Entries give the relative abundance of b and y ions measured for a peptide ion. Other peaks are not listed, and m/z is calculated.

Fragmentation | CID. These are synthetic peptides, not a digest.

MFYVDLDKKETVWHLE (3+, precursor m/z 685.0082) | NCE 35
261.145 (15) "y(2)" | 279.116 (62) "b(2)" | 342.179 (7) "y(5)(2+)" | 398.203 (29) "y(3)" | 442.180 (62) "b(3)"
457.224 (7) "y(7)(2+)" | 506.744 (7) "b(8)(2+)" | 521.272 (20) "y(8)(2+)" | 541.248 (15) "b(4)" | 570.792 (24) "b(9)(2+)"
584.283 (67) "y(4)" | 585.319 (137) "y(9)(2+)" | 635.313 (89) "b(10)(2+)" | 642.833 (54) "y(10)(2+)" | 656.275 (39) "b(5)"
685.837 (1) "b(11)(2+)" | 699.375 (57) "y(11)(2+)" | 735.371 (29) "b(12)(2+)" | 756.888 (169) "y(12)(2+)" | 769.359 (15) "b(6)"
784.399 (48) "y(6)" | 806.422 (257) "y(13)(2+)" | 828.411 (17) "b(13)(2+)" | 884.386 (35) "b(7)" | 887.954 (1000) "y(14)(2+)"
896.940 (169) "b(14)(2+)" | 913.441 (36) "y(7)" | 953.482 (48) "b(15)(2+)" | 961.488 (255) "y(15)(2+)" | 1012.481 (11) "b(8)"
1041.536 (16) "y(8)" | 1140.576 (10) "b(9)" | 1169.631 (11) "y(9)" | 1269.618 (2) "b(10)" | 1284.658 (2) "y(10)"
1370.666 (1) "b(11)" | 1397.742 (1) "y(11)" | 1512.769 (1) "y(12)"

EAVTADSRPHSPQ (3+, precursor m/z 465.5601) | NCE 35
147.076 (19) "y(1)" | 201.087 (17) "b(2)" | 244.129 (43) "y(2)" | 283.140 (27) "y(5)(2+)" | 300.155 (5) "b(3)"
331.161 (25) "y(3)" | 361.191 (10) "y(6)(2+)" | 401.203 (4) "b(4)" | 404.707 (223) "y(7)(2+)" | 462.220 (1) "y(8)(2+)"
468.220 (1) "y(4)" | 472.240 (1) "b(5)" | 497.739 (558) "y(9)(2+)" | 532.760 (3) "b(10)(2+)" | 548.263 (1000) "y(10)(2+)"
565.273 (66) "y(5)" | 576.276 (7) "b(11)(2+)" | 587.267 (22) "b(6)" | 597.797 (156) "y(11)(2+)" | 624.802 (202) "b(12)(2+)"
633.315 (12) "y(12)(2+)" | 674.299 (1) "b(7)" | 721.374 (2) "y(6)" | 808.406 (1) "y(7)" | 923.433 (1) "y(8)"

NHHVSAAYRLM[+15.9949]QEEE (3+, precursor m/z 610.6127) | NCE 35
195.088 (4) "b(3)(2+)" | 252.109 (17) "b(2)" | 277.103 (44) "y(2)" | 288.138 (8) "b(5)(2+)" | 323.656 (14) "b(6)(2+)"
359.175 (23) "b(7)(2+)" | 389.168 (11) "b(3)" | 406.146 (23) "y(3)" | 475.716 (16) "y(7)(2+)" | 488.236 (21) "b(4)"
518.757 (289) "b(9)(2+)" | 534.204 (90) "y(4)" | 557.248 (49) "y(8)(2+)" | 575.268 (159) "b(5)" | 575.299 (159) "b(10)(2+)"
628.285 (9) "y(10)(2+)" | 646.306 (10) "b(6)" | 648.817 (214) "b(11)(2+)" | 681.240 (34) "y(5)" | 712.846 (254) "b(12)(2+)"
717.343 (18) "b(7)" | 721.335 (14) "y(12)(2+)" | 777.368 (497) "b(13)(2+)" | 794.324 (39) "y(6)" | 841.889 (1000) "b(14)(2+)"
858.394 (25) "y(14)(2+)" | 880.406 (5) "b(8)" | 950.425 (23) "y(7)" | 1036.507 (2) "b(9)" | 1113.488 (4) "y(8)"
1184.525 (1) "y(9)" | 1296.627 (1) "b(11)"

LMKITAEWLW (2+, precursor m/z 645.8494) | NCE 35
205.097 (337) "y(1)" | 245.132 (55) "b(2)" | 294.183 (19) "b(5)(2+)" | 318.181 (139) "y(2)" | 373.227 (91) "b(3)"
394.223 (5) "b(7)(2+)" | 486.311 (164) "b(4)" | 487.262 (172) "b(8)(2+)" | 504.261 (316) "y(3)" | 523.787 (88) "y(8)(2+)"
543.804 (777) "b(9)(2+)" | 587.359 (262) "b(5)" | 589.307 (351) "y(9)(2+)" | 633.303 (182) "y(4)" | 658.396 (97) "b(6)"
704.340 (81) "y(5)" | 787.438 (434) "b(7)" | 805.388 (77) "y(6)" | 918.472 (78) "y(7)" | 973.518 (211) "b(8)"
1046.567 (120) "y(8)" | 1086.602 (1000) "b(9)" | 1177.607 (5) "y(9)"